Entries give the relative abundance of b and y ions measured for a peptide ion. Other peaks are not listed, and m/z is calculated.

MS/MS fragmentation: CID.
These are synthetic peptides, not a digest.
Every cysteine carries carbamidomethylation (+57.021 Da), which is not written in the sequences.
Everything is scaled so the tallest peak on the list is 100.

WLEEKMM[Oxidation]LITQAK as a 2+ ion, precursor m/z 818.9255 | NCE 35
673.424 [100] (y6)
539.259 [92] (b8^2+)
669.344 [78] (y11^2+)
686.351 [65] (b5)
710.354 [64] (b11^2+)
1190.595 [61] (b9)
558.256 [56] (b4)
560.340 [50] (y5)
447.256 [50] (y4)
646.325 [48] (b10^2+)
951.500 [46] (y8)
540.301 [39] (y9^2+)
410.733 [38] (y7^2+)
1079.595 [38] (y9)
476.254 [32] (y8^2+)
300.171 [26] (b2)
1291.642 [25] (b10)
346.208 [25] (y3)
409.199 [24] (b6^2+)
1337.680 [20] (y11)
429.213 [18] (b3)
1077.511 [18] (b8)
1419.701 [16] (b11)
1490.738 [14] (b12)
1208.638 [12] (y10)
337.216 [11] (y6^2+)
964.427 [7] (b7)

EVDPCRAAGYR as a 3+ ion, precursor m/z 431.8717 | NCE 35
475.735 [100] (y8^2+)
395.204 [85] (y3)
441.198 [63] (b4)
533.248 [30] (y9^2+)
466.241 [25] (y4)
347.193 [24] (y6^2+)
537.278 [11] (y5)
414.687 [10] (b7^2+)
427.208 [8] (y7^2+)
233.624 [7] (y4^2+)
338.182 [5] (y2)
229.118 [4] (b2)
560.248 [3] (b10^2+)
269.143 [3] (y5^2+)
601.229 [3] (b5)
693.379 [3] (y6)
175.119 [3] (y1)
198.106 [2] (y3^2+)
582.783 [1] (y10^2+)
344.145 [1] (b3)
450.206 [1] (b8^2+)

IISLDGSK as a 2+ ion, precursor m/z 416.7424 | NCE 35
606.309 [100] (y6)
227.175 [31] (b2)
719.393 [4] (y7)
519.277 [2] (y5)
314.207 [2] (b3)
291.166 [1] (y3)
406.193 [1] (y4)
542.318 [1] (b5)
360.200 [1] (y7^2+)
147.113 [1] (y1)
427.292 [1] (b4)
303.658 [1] (y6^2+)
686.372 [1] (b7)
234.145 [1] (y2)
599.340 [1] (b6)
260.142 [1] (y5^2+)
203.600 [1] (y4^2+)

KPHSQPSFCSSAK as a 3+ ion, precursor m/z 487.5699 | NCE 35
442.203 [100] (y8^2+)
618.277 [59] (y11^2+)
381.698 [59] (b7^2+)
699.313 [50] (y6)
578.305 [39] (b5)
552.245 [29] (y5)
883.398 [28] (y8)
455.233 [26] (b8^2+)
226.155 [23] (b2)
289.656 [16] (b5^2+)
363.214 [11] (b3)
350.160 [10] (y6^2+)
392.214 [9] (y4)
666.804 [9] (y12^2+)
786.345 [9] (y7)
338.182 [9] (b6^2+)
535.248 [8] (b9^2+)
450.246 [7] (b4)
657.798 [6] (b12^2+)
225.627 [5] (b4^2+)
549.748 [5] (y10^2+)
622.280 [3] (b11^2+)
762.389 [3] (b7)
305.182 [3] (y3)
276.626 [2] (y5^2+)
218.150 [1] (y2)
1011.456 [1] (y9)
147.113 [1] (y1)
506.232 [1] (y9^2+)
909.458 [1] (b8)
675.357 [1] (b6)
153.095 [1] (y3^2+)
1098.488 [1] (y10)
182.111 [1] (b3^2+)

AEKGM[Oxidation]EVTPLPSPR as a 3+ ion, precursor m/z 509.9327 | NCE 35
666.393 [100] (y6)
333.700 [93] (y6^2+)
431.702 [92] (b8^2+)
456.257 [91] (y4)
664.356 [75] (y12^2+)
536.771 [72] (b10^2+)
862.398 [43] (b8)
384.224 [29] (y7^2+)
498.280 [19] (y9^2+)
381.179 [18] (b7^2+)
767.441 [18] (y7)
201.087 [15] (b2)
761.350 [14] (b7)
480.229 [8] (b9^2+)
228.632 [7] (y4^2+)
386.203 [6] (b4)
569.341 [6] (y5)
662.281 [6] (b6)
272.172 [5] (y2)
329.182 [4] (b3)
677.340 [4] (b13^2+)
585.297 [4] (b11^2+)
628.813 [4] (b12^2+)
1072.534 [3] (b10)
359.204 [3] (y3)
533.239 [2] (b5)
285.174 [2] (y5^2+)
728.877 [2] (y13^2+)
600.308 [2] (y11^2+)
331.644 [1] (b6^2+)
175.119 [1] (y1)
866.509 [1] (y8)
193.605 [1] (b4^2+)
267.123 [1] (b5^2+)
995.552 [1] (y9)
165.095 [1] (b3^2+)
1169.587 [1] (b11)
1142.587 [1] (y10)
180.106 [1] (y3^2+)

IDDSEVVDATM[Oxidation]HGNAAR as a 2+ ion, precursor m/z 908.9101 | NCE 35
1059.464 [100] (y10)
873.384 [92] (b8)
873.400 [92] (y8)
944.421 [89] (b9)
944.437 [89] (y9)
1158.532 [75] (y11)
794.855 [69] (y15^2+)
737.341 [56] (y14^2+)
625.316 [48] (y6)
488.258 [30] (y5)
772.352 [26] (y7)
1257.600 [25] (y12)
659.288 [22] (b6)
1329.563 [18] (b12)
758.357 [17] (b7)
1386.584 [15] (b13)
1386.643 [15] (y13)
431.177 [15] (b4)
431.236 [15] (y4)
786.336 [15] (b15^2+)
629.304 [14] (y12^2+)
1642.701 [8] (b16)
852.368 [8] (y16^2+)
693.796 [8] (b13^2+)
693.825 [8] (y13^2+)
579.770 [6] (y11^2+)
560.220 [6] (b5)
1500.627 [6] (b14)
1571.664 [6] (b15)
530.235 [5] (y10^2+)
1192.504 [4] (b11)
344.145 [4] (b3)
1045.468 [4] (b10)
472.722 [3] (y9^2+)
317.193 [3] (y3)
665.285 [2] (b12^2+)
750.817 [2] (b14^2+)
1473.675 [1] (y14)
437.203 [1] (y8^2+)

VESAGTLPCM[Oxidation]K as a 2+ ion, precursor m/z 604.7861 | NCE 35
551.232 [100] (y4)
980.454 [32] (y9)
822.385 [25] (y7)
658.341 [23] (b7)
664.316 [19] (y5)
490.731 [17] (y9^2+)
229.118 [12] (b2)
765.363 [10] (y6)
893.422 [8] (y8)
316.150 [5] (b3)
545.257 [4] (b6)
555.252 [3] (y10^2+)
387.187 [3] (b4)
454.179 [2] (y3)
444.209 [2] (b5)
1062.459 [2] (b10)
294.148 [1] (y2)
915.424 [1] (b9)
755.393 [1] (b8)
1109.497 [1] (y10)
383.185 [1] (y6^2+)
447.215 [1] (y8^2+)
332.661 [1] (y5^2+)

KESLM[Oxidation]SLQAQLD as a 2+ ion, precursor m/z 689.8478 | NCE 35
623.329 [100] (b11^2+)
933.471 [63] (b8)
1132.567 [58] (b10)
805.412 [55] (b7)
605.296 [43] (b5)
566.787 [38] (b10^2+)
1004.508 [36] (b9)
574.283 [30] (y5)
247.129 [19] (y2)
446.225 [16] (y4)
774.399 [15] (y7)
458.261 [11] (b4)
375.187 [10] (y3)
921.435 [8] (y8)
502.758 [8] (b9^2+)
1121.551 [4] (y10)
467.239 [3] (b8^2+)
1034.519 [3] (y9)
258.145 [2] (b2)
345.177 [2] (b3)
403.210 [1] (b7^2+)
1250.593 [1] (y11)
692.328 [1] (b6)
1245.651 [1] (b11)

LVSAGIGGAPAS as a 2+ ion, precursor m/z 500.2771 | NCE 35
541.334 [100] (b6)
459.220 [93] (y6)
726.414 [25] (b9)
274.140 [18] (y3)
894.504 [11] (b11)
629.325 [4] (y8)
598.356 [4] (b7)
787.394 [4] (y10)
402.198 [4] (y5)
428.250 [3] (b5)
572.304 [3] (y7)
345.177 [2] (y4)
371.229 [2] (b4)
700.362 [2] (y9)
213.160 [2] (b2)
300.192 [2] (b3)
655.377 [2] (b8)
886.463 [2] (y11)
823.467 [1] (b10)
177.087 [1] (y2)

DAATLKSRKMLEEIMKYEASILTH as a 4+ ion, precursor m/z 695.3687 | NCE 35
859.452 [100] (b15^2+)
923.500 [53] (b16^2+)
841.450 [53] (b22^3+)
737.390 [48] (b13^2+)
770.404 [46] (y7)
793.932 [45] (b14^2+)
641.362 [41] (y6)
670.357 [33] (b17^3+)
807.440 [32] (y20^3+)
933.468 [29] (y8)
570.325 [24] (y5)
766.061 [16] (b20^3+)
727.047 [13] (y18^3+)
769.745 [13] (y19^3+)
608.348 [12] (b11^2+)
687.367 [11] (b7)
486.285 [11] (b9^2+)
672.869 [11] (b12^2+)
803.755 [10] (b21^3+)
904.452 [10] (y15^2+)
257.124 [9] (y2)
531.285 [8] (y9^2+)
717.869 [8] (y12^2+)
1005.032 [8] (b17^2+)
370.208 [7] (y3)
1061.563 [7] (y9)
616.002 [7] (b16^3+)
1069.553 [6] (b18^2+)
782.390 [6] (y13^2+)
838.932 [6] (y14^2+)
600.335 [6] (b6)
467.237 [6] (y8^2+)
653.347 [6] (y11^2+)
1205.129 [6] (b21^2+)
483.293 [6] (y4)
551.805 [5] (b10^2+)
843.468 [5] (b8)
1148.587 [5] (b20^2+)
1105.071 [5] (b19^2+)
359.156 [4] (b4)
258.108 [4] (b3)
646.002 [4] (y16^3+)
596.805 [4] (y10^2+)
968.500 [4] (y16^2+)
472.240 [3] (b5)
603.304 [3] (y15^3+)
1192.603 [3] (y10)
971.563 [2] (b9)
888.480 [2] (y23^3+)
422.238 [2] (b8^2+)
573.304 [2] (b15^3+)
1215.688 [2] (b11)
1046.550 [2] (y17^2+)
1210.656 [2] (y20^2+)
1102.604 [2] (b10)
529.624 [1] (b14^3+)
559.624 [1] (y14^3+)
242.150 [1] (y4^2+)
324.526 [1] (b9^3+)
368.206 [1] (b10^3+)
1344.730 [1] (b12)
1473.773 [1] (b13)
698.036 [1] (y17^3+)
344.187 [1] (b7^2+)
435.901 [1] (y11^3+)
478.915 [1] (y12^3+)
398.206 [1] (y10^3+)
1154.114 [1] (y19^2+)
448.915 [1] (b12^3+)
521.929 [1] (y13^3+)
321.184 [1] (y6^2+)
1586.857 [1] (b14)
1296.698 [1] (y22^2+)
281.828 [1] (b8^3+)
1434.730 [1] (y12)
1717.898 [1] (b15)
1305.687 [1] (y11)
1676.856 [1] (y14)